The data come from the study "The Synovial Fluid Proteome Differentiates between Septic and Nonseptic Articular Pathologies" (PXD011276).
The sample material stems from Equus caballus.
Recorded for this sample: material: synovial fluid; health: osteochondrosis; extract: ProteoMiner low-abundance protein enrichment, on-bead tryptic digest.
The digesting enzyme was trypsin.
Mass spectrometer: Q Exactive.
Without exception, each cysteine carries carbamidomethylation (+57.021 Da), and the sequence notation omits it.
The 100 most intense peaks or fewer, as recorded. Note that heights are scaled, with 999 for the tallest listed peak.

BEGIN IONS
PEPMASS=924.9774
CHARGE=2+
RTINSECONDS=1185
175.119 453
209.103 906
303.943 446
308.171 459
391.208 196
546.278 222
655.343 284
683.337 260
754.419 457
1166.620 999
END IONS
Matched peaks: 175.119 y1+ +R, 754.419 y6+, 1166.620 y10+, 209.103 b2+ +AH, 308.171 b3+ +V, 546.278 b5+ +TH, 683.337 b6+ +H, 391.208 b4-H2O+, 655.343 a6+
Ranked matches:
#1 AHVTHHPISDHEVTLR	0.90
Modified residues: none
Theoretical neutral mass: 1847.9391 Da
Explained intensity: 90%
Bonds covered: 6 of 15
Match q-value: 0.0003
Source protein: Ig-like domain-containing protein (A0A3Q2HJE2)
Position in protein: 211-226
Neutral mass: 1847.940 Da
Order not fixed by the main ion series: A1-H2, T4-H5, P7-D10, H11-L15